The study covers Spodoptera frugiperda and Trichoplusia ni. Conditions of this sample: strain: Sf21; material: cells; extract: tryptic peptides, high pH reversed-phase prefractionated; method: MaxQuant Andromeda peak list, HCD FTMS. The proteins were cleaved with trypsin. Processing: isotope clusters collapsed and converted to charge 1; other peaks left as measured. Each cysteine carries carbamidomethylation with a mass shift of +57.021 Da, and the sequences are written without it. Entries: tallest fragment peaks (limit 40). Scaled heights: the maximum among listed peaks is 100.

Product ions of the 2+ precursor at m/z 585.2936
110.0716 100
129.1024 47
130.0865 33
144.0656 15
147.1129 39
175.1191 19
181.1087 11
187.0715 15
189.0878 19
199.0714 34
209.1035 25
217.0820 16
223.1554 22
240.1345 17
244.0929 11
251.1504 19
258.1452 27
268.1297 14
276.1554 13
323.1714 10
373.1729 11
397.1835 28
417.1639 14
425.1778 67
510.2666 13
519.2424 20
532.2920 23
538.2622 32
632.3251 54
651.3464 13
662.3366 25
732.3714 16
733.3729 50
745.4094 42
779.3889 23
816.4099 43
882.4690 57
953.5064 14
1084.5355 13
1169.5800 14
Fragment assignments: y1 +K at 147.1129; y2 +E at 276.1554; y4 +EN at 519.2424; y5 +L at 632.3251; y6 +I at 745.4094; y7 +H at 882.4690; y8 +A at 953.5064; b2 +DT at 217.0820; b4 +AH at 425.1778; b5 +I at 538.2622; b6 +L at 651.3464; y1-H2O at 129.1024; y1-NH3 at 130.0865; y2-H2O at 258.1452; y3-NH3 at 373.1729; b2-H2O at 199.0714; a2 at 189.0878; a4 at 397.1835; a5 at 510.2666; parent at 1169.5800; int(AH-CO) at 181.1087; int(AH) at 209.1035; int(HI-CO) at 223.1554; int(EN) at 244.0929; int(HI) at 251.1504; imm. H at 110.0716
ID: DTAHILENEK
P(correct): 99%
Next best: none
Modifications: none
Formula: C49H80N14O19
Mass error: +0.2 ppm
Explained intensity: 72%
Order not fixed by the main ion series: D1-T2, E7-N8